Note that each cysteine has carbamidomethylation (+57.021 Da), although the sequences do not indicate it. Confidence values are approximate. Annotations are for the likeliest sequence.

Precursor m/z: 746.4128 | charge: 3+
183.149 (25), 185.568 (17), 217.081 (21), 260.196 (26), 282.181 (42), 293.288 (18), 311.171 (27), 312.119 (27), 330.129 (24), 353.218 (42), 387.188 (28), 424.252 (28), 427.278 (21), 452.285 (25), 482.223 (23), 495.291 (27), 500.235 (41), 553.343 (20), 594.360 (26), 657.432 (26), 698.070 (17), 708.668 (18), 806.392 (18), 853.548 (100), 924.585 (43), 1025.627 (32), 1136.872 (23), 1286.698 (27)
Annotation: 260.20 -> y2 +IK; 657.43 -> y6; 853.55 -> y8 +PV; 427.28 -> y8++; 924.59 -> y9 +A; 1025.63 -> y10 +T; 1286.70 -> y12 +TC; 330.13 -> b3 +(ac)-ASE; 500.24 -> b4 +K(ac); 312.12 -> b3-H2O; 482.22 -> b4-H2O; 217.08 -> internal-SE; 282.18 -> internal-PLA; 311.17 -> internal-PVN; 353.22 -> internal-PLAA; 387.19 -> internal-SEK(ac); 424.25 -> internal-PVNI; 452.29 -> internal-K(ac)PLA; 495.29 -> internal-PVNIA; 594.36 -> internal-PVNIAV
Peptide: (ac)-ASEK(ac)PLAAVTCTAPVNIAVIK, 0.90
Formula: C99H169N25O31S
Calculated monoisotopic mass: 2236.2137 Da
Mass error: +1.3 ppm
Intensity explained: 81%
Backbone bonds with an ion: 8 of 20
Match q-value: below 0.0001
Organism: Homo sapiens
Precursor neutral mass: 2236.217 Da

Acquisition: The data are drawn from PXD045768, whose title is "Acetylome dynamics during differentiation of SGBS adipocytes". The sample derives from Homo sapiens. Digestion protease: trypsin. Acquisition was done on Q Exactive HF.